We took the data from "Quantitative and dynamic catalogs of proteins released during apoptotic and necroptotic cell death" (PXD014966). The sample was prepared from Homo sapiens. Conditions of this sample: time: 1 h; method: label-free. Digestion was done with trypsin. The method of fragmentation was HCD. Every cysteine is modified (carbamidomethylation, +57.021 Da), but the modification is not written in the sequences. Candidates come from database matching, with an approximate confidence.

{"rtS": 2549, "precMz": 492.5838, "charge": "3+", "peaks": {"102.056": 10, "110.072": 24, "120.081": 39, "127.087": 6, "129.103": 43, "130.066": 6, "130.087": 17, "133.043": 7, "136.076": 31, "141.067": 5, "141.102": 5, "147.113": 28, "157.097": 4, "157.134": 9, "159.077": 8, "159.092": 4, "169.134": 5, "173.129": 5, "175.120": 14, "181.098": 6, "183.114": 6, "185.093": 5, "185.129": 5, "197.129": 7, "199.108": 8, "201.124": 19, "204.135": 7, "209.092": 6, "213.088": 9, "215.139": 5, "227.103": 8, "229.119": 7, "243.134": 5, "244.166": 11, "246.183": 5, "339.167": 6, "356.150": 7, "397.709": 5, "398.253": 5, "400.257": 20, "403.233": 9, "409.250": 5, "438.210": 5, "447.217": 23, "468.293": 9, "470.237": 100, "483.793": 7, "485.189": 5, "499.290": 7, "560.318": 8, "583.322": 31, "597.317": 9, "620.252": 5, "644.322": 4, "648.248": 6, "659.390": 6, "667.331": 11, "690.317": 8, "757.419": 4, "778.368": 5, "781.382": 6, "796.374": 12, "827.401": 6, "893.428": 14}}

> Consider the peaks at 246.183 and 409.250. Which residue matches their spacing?
Subtraction gives 163.067, which matches the residue mass of tyrosine (Y) (163.063).

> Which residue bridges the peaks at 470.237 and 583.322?
Observed 113.085, residue mass 113.084, matched to leucine or isoleucine (L/I).

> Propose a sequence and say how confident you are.
RTPDLPEEEYVK, confident

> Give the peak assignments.
147.113 → y1
246.183 → y2
409.250 → y3
667.331 → y5
796.374 → y6
893.428 → y7
447.217 → y7^2
470.237 → b4
583.322 → b5
129.103 → y1-H2O
130.087 → y1-NH3
778.368 → y6-H2O
438.210 → y7-H2O^2
485.189 → internal PEEE
102.056 → imm. E
136.076 → imm. Y

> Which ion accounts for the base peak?
Peak at m/z 470.237, assigned b4: the first 4 residues (RTPD), charge 1+.